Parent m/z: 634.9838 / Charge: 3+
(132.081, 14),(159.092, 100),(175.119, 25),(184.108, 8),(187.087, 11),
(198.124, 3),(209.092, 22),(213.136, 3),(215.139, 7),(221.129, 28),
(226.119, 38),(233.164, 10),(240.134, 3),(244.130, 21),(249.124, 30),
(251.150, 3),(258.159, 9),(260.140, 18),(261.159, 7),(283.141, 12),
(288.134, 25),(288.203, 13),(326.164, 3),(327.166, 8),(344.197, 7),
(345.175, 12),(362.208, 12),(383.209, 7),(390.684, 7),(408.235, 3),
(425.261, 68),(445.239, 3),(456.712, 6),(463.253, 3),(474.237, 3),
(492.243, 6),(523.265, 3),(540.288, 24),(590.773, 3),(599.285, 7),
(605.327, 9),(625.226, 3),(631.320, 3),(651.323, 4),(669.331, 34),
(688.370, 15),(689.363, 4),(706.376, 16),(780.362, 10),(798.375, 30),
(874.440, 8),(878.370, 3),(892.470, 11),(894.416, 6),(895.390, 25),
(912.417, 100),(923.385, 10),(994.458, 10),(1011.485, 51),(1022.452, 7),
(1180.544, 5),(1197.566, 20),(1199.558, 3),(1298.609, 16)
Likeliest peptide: DKTFLTWVNEEDHLR
Assignment confidence: 99%
Competing matches: nothing close
Calculated mass: 1901.9272 Da | Error: +1.3 ppm | Bond coverage: 13 of 14 | From protein: Arginine kinase (DPMN_045310, A0A9D4I1A3) | Residues: 621-635 | Organism: Dreissena polymorpha | Neutral mass: 1901.930 Da | Residues the ladder does not order: D1-K2
Peaks accounted for: imm. W = 159.092, y7 = 912.417, y3 = 425.261, y8 = 1011.485, b2-H2O = 226.119, y5 = 669.331, int(TF) = 249.124, y6 = 798.375, int(TF-CO) = 221.129, int(TW) = 288.134, y7-NH3 = 895.390, y1 = 175.119, y4 = 540.288, b2 = 244.130, y9 = 1197.566, int(TW-CO) = 260.140, y10 = 1298.609, b6 = 706.376, b6-H2O = 688.370, y2 = 288.203, b3 = 345.175, int(TFL) = 362.208, y6-H2O = 780.362, int(FL-CO) = 233.164, y8-NH3 = 994.458, b5 = 605.327, b7-H2O = 874.440, b3-H2O = 327.166, int(FL) = 261.159, int(LT) = 215.139, int(TFL-H2O) = 344.197, y9²⁺ = 599.285, y6-H2O²⁺ = 390.684, b4 = 492.243, y7²⁺ = 456.712, y9-NH3 = 1180.544, y5-H2O = 651.323, y9-NH3²⁺ = 590.773, b4-H2O = 474.237, y5-H2O²⁺ = 326.164, y3²⁺ = 213.136, int(TFLT) = 463.253, y3-NH3 = 408.235, y4-NH3 = 523.265, int(HL) = 251.150

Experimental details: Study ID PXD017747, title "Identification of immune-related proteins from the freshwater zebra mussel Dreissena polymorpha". Sample species: Dreissena polymorpha. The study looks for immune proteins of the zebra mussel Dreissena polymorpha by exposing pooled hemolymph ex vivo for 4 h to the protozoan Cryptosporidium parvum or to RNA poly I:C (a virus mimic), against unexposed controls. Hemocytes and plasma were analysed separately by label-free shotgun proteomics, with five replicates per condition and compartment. Peptides were generated by digestion with trypsin. The instrument in this experiment was Q Exactive HF.